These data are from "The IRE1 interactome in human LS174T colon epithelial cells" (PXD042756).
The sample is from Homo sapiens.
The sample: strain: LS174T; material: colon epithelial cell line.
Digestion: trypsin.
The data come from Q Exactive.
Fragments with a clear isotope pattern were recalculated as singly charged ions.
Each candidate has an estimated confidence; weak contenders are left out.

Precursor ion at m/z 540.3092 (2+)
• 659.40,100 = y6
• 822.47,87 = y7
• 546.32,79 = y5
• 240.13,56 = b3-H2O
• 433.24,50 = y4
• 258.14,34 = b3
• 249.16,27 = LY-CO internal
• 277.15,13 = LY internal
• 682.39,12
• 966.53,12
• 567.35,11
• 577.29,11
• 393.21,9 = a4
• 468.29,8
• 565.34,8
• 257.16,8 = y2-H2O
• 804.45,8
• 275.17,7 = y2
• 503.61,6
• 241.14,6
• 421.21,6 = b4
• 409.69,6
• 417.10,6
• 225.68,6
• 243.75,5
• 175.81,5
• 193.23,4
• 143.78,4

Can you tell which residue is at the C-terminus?
Lysine, written K.

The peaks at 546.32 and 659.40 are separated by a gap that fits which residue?
The separation is 113.08, consistent with leucine or isoleucine (L/I) at residue mass 113.08.

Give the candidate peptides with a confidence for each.
GSLYILGTQK - almost certain

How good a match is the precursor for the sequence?
With a calculated m/z of 540.3084, the error comes to +1.5 ppm.